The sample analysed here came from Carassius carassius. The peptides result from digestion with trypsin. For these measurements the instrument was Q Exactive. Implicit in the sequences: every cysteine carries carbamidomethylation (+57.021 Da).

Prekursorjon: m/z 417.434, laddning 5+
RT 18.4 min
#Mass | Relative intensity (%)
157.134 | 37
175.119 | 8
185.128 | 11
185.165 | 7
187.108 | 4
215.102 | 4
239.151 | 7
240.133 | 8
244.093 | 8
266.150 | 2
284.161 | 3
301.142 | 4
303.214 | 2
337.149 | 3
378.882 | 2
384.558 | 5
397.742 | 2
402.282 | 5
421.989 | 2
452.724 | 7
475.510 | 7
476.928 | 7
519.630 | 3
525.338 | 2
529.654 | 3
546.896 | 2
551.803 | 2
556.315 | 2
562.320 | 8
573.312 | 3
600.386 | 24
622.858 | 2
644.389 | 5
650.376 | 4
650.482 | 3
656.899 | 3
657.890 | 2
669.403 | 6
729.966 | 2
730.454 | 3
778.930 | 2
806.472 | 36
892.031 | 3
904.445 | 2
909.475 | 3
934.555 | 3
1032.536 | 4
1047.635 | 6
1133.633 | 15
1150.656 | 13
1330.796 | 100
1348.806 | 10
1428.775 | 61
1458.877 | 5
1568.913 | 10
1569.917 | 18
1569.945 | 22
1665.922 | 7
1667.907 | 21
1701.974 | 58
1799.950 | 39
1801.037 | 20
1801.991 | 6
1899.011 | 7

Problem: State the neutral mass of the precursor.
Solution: 2082.134 Da = 5 × (m/z − 1.00728).

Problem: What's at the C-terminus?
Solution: Arginine [R].

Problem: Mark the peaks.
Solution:
- 175.119: y1
- 303.214: y2
- 402.282: y3
- 600.386: y5
- 904.445: y7
- 452.724: y7 2+
- 1032.536: y8
- 573.312: y9 2+
- 1428.775: y12
- 476.928: y12 3+
- 778.930: y13 2+
- 519.630: y13 3+
- 562.320: y14 3+
- 1799.950: y15
- 1899.011: y16
- 185.128: b2
- 669.403: y6-H3PO4
- 806.472: y7-H3PO4
- 934.555: y8-H3PO4
- 1047.635: y9-H3PO4
- 1330.796: y12-H3PO4
- 1458.877: y13-H3PO4
- 1667.907: y14-NH3
- 1701.974: y15-H3PO4
- 1801.037: y16-H3PO4
- 650.376: b12-NH3 2+
- 157.134: a2
- 187.108: int. SV
- 215.102: int. VD
- 244.093: int. DQ
- 266.150: int. PSV-H2O
- 284.161: int. PSV
- 525.338: int. PSVIK

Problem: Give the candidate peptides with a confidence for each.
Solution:
#1 ALVDQKPSVIKHS[Phospho]PTVKR, almost certain

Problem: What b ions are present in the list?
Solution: b2.

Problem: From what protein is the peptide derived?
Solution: MAP kinase-activating death domain protein (madd, A0A6P6PR78, Carassius auratus), residues 923 to 940.

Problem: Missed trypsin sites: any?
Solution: 2, C-terminal to K11 and K17.

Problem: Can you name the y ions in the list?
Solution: y1, y2, y3, y5, y7, y8, y9, y12, y13, y14, y15 and y16.